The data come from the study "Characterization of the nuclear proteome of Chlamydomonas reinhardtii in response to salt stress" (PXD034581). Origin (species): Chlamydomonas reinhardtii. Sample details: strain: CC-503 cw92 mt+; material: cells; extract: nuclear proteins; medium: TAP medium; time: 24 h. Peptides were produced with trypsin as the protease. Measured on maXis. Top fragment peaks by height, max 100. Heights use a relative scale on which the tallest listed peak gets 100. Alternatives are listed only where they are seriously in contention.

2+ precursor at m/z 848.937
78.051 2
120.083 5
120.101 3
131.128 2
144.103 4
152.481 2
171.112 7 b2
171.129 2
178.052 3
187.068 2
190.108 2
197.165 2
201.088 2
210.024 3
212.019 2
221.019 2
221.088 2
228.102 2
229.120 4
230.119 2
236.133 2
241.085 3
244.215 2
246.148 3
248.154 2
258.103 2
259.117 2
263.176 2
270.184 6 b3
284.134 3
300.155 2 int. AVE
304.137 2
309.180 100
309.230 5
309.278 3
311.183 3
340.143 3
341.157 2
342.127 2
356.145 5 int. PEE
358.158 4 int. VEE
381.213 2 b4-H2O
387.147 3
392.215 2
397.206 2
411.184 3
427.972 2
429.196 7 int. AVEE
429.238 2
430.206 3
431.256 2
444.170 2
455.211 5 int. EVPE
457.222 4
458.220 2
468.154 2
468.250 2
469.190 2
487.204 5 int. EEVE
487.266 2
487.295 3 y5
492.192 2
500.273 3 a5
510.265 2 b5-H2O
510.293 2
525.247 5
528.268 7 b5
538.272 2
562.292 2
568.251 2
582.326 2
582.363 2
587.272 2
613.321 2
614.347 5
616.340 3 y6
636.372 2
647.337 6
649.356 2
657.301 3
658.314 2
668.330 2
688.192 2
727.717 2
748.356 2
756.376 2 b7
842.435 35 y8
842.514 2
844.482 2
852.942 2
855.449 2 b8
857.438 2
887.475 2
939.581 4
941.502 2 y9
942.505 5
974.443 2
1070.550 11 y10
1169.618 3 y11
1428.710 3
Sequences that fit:
1) VAVEEVEVPEEVAAAR | 0.99
Mods: none
Elemental formula: C73H121N19O27
Intensity explained: 29%
Bond coverage: 8 of 15
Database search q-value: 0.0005
Species: Chlamydomonas reinhardtii
Order not fixed by the main ion series: V1-A2, P9-E10, V12-R16